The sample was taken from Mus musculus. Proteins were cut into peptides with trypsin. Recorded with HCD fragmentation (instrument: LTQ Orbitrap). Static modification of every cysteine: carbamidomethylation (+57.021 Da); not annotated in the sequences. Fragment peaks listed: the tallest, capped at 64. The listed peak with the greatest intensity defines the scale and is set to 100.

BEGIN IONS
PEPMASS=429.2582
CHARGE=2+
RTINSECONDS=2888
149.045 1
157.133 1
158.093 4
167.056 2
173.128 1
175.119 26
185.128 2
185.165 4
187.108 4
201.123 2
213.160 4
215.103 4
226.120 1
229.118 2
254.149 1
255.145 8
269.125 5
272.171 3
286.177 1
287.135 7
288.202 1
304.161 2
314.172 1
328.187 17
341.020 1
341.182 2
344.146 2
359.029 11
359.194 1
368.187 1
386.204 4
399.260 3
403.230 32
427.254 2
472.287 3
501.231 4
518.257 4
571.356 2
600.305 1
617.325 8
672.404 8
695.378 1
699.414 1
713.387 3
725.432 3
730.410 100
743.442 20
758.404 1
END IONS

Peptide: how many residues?
Residue count: 7.

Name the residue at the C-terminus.
R, arginine.

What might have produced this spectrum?
(me2)-VLVDVER
Assignment confidence: fairly confident, 90%

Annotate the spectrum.
y1-NH3	158.09
y1	175.12
internal LV-CO	185.17
internal VD-CO	187.11
internal VE-CO	201.12
internal LV	213.16
internal VD	215.10
internal VE	229.12
y2-NH3	287.14
y2	304.16
internal VDV	314.17
internal LVD	328.19
internal DVE	344.15
y3-NH3	386.20
y3	403.23
internal LVDV	427.25
y4-NH3	501.23
y4	518.26
y5-NH3	600.31
y5	617.33
y6-NH3	713.39
y6	730.41

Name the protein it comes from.
U1 small nuclear ribonucleoprotein 70 kDa (Snrnp70, Q62376), residues 174 to 180.

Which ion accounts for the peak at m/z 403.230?
Ion y3 is the peak at m/z 403.230: the last 3 residues (VER), charge 1+.

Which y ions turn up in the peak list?
y1, y2, y3, y4, y5 and y6.